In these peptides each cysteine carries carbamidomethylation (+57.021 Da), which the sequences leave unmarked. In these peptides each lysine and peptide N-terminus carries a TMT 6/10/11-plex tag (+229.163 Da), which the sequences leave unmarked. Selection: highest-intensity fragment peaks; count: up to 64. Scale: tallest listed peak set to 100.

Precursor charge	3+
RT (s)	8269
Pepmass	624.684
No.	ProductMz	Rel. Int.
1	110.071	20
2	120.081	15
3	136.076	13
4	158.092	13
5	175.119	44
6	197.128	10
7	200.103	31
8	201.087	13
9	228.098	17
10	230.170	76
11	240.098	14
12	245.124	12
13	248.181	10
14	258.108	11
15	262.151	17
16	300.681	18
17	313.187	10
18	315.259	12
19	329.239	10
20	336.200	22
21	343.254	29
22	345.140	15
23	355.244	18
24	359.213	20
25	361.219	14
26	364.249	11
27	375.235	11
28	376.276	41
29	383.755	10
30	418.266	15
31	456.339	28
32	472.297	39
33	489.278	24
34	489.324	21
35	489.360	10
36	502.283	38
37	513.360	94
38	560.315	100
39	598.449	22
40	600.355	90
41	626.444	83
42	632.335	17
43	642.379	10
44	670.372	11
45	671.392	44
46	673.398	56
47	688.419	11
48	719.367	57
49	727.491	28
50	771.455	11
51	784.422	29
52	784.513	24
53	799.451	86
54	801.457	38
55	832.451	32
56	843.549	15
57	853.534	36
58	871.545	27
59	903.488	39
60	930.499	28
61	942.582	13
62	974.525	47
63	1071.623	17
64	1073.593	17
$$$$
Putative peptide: ELQAQVAALSQEVTR, probability 99%
Modifications: only the fixed ones | Elemental formula: C77[13C]4H139N22[15N]O27 | Calculated mass: 1871.0315 Da | Explained intensity: 37% | Bonds covered: 12 of 14 | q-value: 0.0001 | Neutral mass: 1871.030 Da | Residues the ladder does not order: Q11-E12, V13-T14
Fragment annotation: b3 (600.355), b5 (799.451), intact tag (230.170), y6 (719.367), y9 (974.525), b4 (671.392), y1 (175.119), b2 (472.297), y8 (903.488), y7 (832.451), b1 (359.213), y5 (632.335), y10 (1073.593), int. SQE (345.140), y1-NH3 (158.092), y3 (375.235), a5 (771.455), int. LQA (313.187)
Likely also present: LLGLTGSAEQIAQVSR (3+, m/z 624.70): y2 (262.151), y3 (361.219), b2 (456.339), y4 (489.278), b3 (513.360), y5 (560.315), b4 (626.444), y6 (673.398), b5 (727.491), b6 (784.513), y7 (801.457), b7 (871.545), y8 (930.499), b8 (942.582), b9 (1071.623)

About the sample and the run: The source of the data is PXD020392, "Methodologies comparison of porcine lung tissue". Sample: Sus scrofa domesticus. Sample details: material: lung tissue; tmt mix: control and hydrogen sulfide inhalation lung samples; fraction: fraction 4. Digest: trypsin. Precursors were fragmented using HCD; instrument: Orbitrap Fusion Lumos.